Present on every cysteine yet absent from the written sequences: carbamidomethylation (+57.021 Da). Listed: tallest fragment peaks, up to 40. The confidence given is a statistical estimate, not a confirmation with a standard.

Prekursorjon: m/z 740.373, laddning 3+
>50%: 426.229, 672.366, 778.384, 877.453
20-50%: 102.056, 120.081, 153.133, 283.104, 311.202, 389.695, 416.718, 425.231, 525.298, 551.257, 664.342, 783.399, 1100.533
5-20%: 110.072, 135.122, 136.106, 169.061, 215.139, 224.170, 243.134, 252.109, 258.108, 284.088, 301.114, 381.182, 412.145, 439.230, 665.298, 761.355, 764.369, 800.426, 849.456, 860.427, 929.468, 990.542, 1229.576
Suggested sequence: LGEHNINVLEGNEQFVDSAK[+6.0201] (secure, 99%)
Modified residues: a heavy SILAC label on K20 | Calculated monoisotopic mass: 2218.0962 Da | Bond coverage: 14 of 19 | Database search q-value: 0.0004 | From protein: Anionic trypsin-2 (Prss2, P07146) | Protein positions: 73-92 | Species: Mus musculus | Observed mass: 2218.097 Da
Interpreted peaks: {"imm. E": 102.056, "imm. H": 110.072, "imm. F": 120.081, "y1-H2O": 135.122, "y1-NH3": 136.106, "y1": 153.133, "internal-LE-CO": 215.139, "y2": 224.170, "internal-LE": 243.134, "internal-HN": 252.109, "internal-EQ": 258.108, "internal-EGN-H2O": 283.104, "internal-EGN": 301.114, "y3": 311.202, "b7-NH3(2+)": 381.182, "b7(2+)": 389.695, "y4": 426.229, "b8(2+)": 439.230, "y5": 525.298, "b5": 551.257, "b6": 664.342, "y6": 672.366, "b7-NH3": 761.355, "b7": 778.384, "y7-NH3": 783.399, "y7": 800.426, "a8": 849.456, "b8-NH3": 860.427, "b8": 877.453, "y8": 929.468, "b9": 990.542, "y10": 1100.533, "y11": 1229.576}

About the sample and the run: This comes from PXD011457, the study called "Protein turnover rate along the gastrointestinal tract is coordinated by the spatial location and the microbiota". Species of origin: Mus musculus. Experimental condition: treatment: germ-free. The proteins underwent trypsin digestion. The fragments were produced by HCD.